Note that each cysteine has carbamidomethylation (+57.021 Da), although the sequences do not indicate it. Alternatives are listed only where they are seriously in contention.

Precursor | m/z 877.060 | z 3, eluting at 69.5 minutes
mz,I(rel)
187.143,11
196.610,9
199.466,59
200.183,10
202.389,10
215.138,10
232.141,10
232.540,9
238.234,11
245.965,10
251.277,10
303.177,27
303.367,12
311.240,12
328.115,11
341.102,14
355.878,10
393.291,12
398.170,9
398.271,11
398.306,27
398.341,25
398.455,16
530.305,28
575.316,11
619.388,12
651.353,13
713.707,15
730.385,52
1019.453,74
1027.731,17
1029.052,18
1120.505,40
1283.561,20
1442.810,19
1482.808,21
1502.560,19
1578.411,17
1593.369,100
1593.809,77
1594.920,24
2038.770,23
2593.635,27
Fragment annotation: 232.141 [y2+] | 303.177 [y3+] | 530.305 [y5+] | 730.385 [y7+] | 1019.453 [y9+] | 1120.505 [y10+] | 1283.561 [y11+] | 215.138 [b2+] | 187.143 [a2+] | 328.115 [int(PDD)]
Best hit: LTLSEAFPDDAGEYTCEAENIAGR
Assignment confidence: 90%
Modifications: only the fixed ones; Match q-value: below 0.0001; Stretches of unproven order: L1-T2, L3-E13, C16-E17, A18-E19, N20-I21, G23-R24

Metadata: This one is from Schistosoma mansoni. Digestion of the proteins employed trypsin. Which instrument? Q Exactive HF.